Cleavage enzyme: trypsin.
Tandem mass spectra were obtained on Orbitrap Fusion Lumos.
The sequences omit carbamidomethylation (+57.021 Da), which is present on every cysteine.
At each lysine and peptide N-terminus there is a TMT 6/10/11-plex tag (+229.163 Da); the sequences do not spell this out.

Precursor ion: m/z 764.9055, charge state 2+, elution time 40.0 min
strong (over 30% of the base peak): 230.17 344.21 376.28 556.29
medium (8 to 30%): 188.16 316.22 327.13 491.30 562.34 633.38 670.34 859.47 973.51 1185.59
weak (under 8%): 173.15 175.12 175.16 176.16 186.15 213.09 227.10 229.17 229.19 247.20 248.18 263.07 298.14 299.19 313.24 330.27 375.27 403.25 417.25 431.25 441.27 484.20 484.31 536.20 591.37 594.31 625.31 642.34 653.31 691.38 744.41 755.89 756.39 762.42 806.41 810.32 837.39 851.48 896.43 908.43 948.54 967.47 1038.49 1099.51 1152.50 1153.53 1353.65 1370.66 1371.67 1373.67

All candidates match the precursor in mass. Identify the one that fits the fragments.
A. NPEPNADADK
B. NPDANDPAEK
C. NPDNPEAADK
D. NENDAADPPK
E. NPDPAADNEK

C, NPDNPEAADK.

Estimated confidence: 0.99
Ions assigned: int(PD) 213.09, int(PE) 227.10, tag ion 230.17, int(PEA) 298.14, a_1 316.22, int(PDN) 327.13, b_1 344.21, y_1 376.28, b_2 441.27, int(PEAAD) 484.20, y_2 491.30, b_3 556.29, y_3 562.34, y_4 633.38, a_4 642.34, b_4-NH3 653.31, b_4 670.34, y_5-H2O 744.41, precursor-NH3++ 756.39, y_5 762.42, y_6 859.47, b_6 896.43, b_7 967.47, y_7 973.51, b_9 1153.53, y_9 1185.59